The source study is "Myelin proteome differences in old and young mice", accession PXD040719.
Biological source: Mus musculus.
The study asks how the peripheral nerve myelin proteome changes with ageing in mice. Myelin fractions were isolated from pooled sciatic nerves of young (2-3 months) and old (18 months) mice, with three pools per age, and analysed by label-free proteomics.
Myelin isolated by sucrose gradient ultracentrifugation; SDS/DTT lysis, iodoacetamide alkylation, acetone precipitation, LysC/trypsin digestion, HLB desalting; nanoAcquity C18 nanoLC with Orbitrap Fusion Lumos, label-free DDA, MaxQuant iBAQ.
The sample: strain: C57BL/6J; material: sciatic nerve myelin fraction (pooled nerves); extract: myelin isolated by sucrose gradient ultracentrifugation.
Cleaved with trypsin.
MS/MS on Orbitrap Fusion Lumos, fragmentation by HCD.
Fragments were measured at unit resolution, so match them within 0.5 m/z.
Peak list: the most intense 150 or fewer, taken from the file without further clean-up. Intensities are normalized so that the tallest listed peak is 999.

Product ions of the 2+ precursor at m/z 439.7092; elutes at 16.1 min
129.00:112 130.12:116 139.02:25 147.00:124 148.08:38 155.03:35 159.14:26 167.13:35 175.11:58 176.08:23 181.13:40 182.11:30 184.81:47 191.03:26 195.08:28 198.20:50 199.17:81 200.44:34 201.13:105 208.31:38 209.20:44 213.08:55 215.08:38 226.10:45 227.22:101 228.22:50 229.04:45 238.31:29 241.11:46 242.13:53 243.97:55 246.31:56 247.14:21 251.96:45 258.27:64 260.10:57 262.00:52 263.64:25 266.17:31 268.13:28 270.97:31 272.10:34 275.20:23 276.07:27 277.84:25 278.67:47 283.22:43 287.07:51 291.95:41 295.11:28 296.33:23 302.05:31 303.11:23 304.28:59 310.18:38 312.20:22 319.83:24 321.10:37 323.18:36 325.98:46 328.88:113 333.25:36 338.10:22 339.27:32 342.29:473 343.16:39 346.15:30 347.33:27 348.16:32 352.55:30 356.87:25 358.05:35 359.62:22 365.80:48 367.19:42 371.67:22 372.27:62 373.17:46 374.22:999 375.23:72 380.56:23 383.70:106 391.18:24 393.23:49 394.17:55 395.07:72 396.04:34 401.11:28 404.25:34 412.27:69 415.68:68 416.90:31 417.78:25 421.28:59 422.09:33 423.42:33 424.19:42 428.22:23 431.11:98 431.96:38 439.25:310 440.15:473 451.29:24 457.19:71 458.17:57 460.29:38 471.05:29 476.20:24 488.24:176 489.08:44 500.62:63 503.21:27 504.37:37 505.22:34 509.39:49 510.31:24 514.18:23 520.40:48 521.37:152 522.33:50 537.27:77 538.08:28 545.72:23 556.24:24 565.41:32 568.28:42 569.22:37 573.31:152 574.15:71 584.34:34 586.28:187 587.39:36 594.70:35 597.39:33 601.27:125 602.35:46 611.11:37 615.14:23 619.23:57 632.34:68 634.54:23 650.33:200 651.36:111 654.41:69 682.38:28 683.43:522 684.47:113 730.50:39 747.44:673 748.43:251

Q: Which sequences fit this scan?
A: MPEM(ox)NIK
Confidence in the match: probable, 90%
Could also be: nothing close

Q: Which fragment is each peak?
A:
129.00	y1-18
130.12	y1-17
147.00	y1
201.13	a2
374.22	y3
375.23	y3 isotope
521.37	y4
522.33	y4 isotope
601.27	b5-18
619.23	b5
650.33	y5
651.36	y5 isotope
747.44	y6
748.43	y6 isotope

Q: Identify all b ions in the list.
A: b5.

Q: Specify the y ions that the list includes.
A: y1, y3, y4, y5 and y6.

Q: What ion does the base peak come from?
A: m/z 374.22: y3, the last 3 residues (NIK), charge 1+.

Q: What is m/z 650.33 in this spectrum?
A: m/z 650.33 is identified as y5, representing the last 5 residues (EMNIK), charge 1+.